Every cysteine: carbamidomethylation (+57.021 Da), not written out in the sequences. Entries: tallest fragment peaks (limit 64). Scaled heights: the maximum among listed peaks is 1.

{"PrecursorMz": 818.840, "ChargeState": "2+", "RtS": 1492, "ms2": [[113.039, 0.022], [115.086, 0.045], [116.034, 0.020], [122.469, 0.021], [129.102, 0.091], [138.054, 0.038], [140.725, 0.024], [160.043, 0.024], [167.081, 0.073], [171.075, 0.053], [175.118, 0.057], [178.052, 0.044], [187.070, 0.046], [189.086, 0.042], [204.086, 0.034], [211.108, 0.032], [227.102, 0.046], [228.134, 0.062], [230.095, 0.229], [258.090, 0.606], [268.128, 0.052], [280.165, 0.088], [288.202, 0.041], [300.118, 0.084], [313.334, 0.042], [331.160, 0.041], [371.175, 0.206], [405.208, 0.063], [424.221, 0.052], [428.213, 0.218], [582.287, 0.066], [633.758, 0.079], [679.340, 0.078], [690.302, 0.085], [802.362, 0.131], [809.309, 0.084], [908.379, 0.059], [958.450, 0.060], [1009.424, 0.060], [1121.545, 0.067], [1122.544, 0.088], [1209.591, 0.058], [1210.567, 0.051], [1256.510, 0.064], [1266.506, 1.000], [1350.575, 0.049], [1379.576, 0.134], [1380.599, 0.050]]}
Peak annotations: {"175.12": "y1", "230.10": "a2", "258.09": "b2", "371.18": "b3", "405.21": "y3", "633.76": "y10^2", "690.30": "y11^2", "809.31": "y6", "908.38": "y7", "1009.42": "y8", "1266.51": "y10", "1379.58": "y11"}
Matches:
* PCLPCTVCEDTER - near certain, 99%
Bond coverage: 7 of 12; Source protein: Tumor necrosis factor receptor superfamily member 16 (NGFR, P08138); Organism: Homo sapiens; Precursor neutral mass: 1635.665 Da; Peptide ends: one end was not made by the enzyme; Stretches of unproven order: P1-C2, P4-C5, C8-D10, T11-E12

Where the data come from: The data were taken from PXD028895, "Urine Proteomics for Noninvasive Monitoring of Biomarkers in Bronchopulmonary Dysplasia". Species of origin: Homo sapiens. Feasibility study of urine proteomics in extremely low gestational age newborns at risk for bronchopulmonary dysplasia, using urine collected within 72 hours of birth. About half of the infants later developed bronchopulmonary dysplasia and half served as controls. The sample: material: urine; time: within 72 hours of birth; extract: MStern Blotting tryptic digest. Digested with trypsin. Instrument: Q Exactive; fragmentation: HCD.